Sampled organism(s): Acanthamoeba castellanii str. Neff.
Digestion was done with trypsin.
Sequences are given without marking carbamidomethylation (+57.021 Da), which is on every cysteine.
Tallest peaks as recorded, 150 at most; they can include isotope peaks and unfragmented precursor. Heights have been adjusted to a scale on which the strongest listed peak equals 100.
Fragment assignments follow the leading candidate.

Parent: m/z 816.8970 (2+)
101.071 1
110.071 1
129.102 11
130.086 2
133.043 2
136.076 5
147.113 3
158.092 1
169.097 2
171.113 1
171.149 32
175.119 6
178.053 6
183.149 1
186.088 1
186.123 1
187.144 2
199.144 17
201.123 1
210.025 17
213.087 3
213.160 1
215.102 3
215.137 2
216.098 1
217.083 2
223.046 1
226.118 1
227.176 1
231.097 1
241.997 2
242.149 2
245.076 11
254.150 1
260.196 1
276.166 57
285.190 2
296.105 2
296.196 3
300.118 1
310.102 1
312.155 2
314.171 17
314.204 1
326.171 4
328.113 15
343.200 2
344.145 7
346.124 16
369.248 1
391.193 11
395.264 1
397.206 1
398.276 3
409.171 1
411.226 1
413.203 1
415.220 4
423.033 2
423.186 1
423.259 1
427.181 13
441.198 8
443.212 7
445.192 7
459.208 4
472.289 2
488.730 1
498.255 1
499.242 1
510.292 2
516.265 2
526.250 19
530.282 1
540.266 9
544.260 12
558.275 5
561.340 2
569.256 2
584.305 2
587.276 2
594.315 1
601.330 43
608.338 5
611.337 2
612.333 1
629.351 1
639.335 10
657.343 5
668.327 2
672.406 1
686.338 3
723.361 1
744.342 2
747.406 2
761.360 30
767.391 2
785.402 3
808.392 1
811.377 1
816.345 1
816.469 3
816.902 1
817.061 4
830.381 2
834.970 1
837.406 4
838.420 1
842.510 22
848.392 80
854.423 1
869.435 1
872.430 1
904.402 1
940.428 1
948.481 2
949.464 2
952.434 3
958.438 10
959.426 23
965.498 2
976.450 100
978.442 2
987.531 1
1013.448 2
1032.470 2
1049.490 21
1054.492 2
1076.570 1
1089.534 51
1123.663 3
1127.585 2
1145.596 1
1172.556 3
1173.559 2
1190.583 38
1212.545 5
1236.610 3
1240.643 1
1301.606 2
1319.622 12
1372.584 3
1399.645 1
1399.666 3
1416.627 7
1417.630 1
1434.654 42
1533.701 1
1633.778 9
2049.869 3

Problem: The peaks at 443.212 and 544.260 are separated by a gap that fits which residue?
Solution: The match is threonine (T): gap 101.048, residue mass 101.048.

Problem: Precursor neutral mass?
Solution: By the relation M = (m/z − 1.00728) × 2, M is 1631.779 Da.

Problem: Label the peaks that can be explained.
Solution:
mz,ion
175.119,y1
276.166,y2
391.193,y3
601.330,y5
761.360,y6
848.392,y7
976.450,y8
488.730,y8²⁺
1089.534,y9
1190.583,y10
1319.622,y11
1434.654,y12
199.144,b2
314.171,b3
443.212,b4
544.260,b5
657.343,b6
785.402,b7
872.430,b8
1032.470,b9
158.092,y1-NH3
584.305,y5-NH3
830.381,y7-H2O
958.438,y8-H2O
959.426,y8-NH3
587.276,y10-NH3²⁺
1301.606,y11-H2O
526.250,b5-H2O
639.335,b6-H2O
767.391,b7-H2O
854.423,b8-H2O
171.149,a2
415.220,a4
516.265,a5
629.351,a6
808.392,precursor-NH3²⁺
816.902,precursor²⁺
187.144,int(TI-CO)
213.087,int(ET-H2O)
215.102,int(VD)
215.137,int(TI)
216.098,int(QS)
217.083,int(DT)
231.097,int(ET)
242.149,int(IQ)
245.076,int(DE)
326.171,int(PID)
328.113,int(DET-H2O)
343.200,int(TIQ)
344.145,int(VDE)
346.124,int(DET)
445.192,int(VDET)
459.208,int(DETI)
101.071,immonium Q
133.043,immonium C(cam)

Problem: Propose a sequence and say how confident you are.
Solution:
1. VVDETIQSCPIDTR: confident, 99%

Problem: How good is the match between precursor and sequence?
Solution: Theoretical m/z = 816.8985, thus error = -1.9 ppm.

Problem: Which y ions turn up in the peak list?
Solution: y1, y2, y3, y5, y6, y7, y8, y9, y10, y11 and y12.

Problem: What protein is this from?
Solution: Actinrelated protein 3, putative (ACA1_396540, L8HDK5), residues 308 to 321.

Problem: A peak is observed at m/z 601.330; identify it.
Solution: The ion at m/z 601.330 is y5, corresponding to the last 5 residues (PIDTR), charge 1+.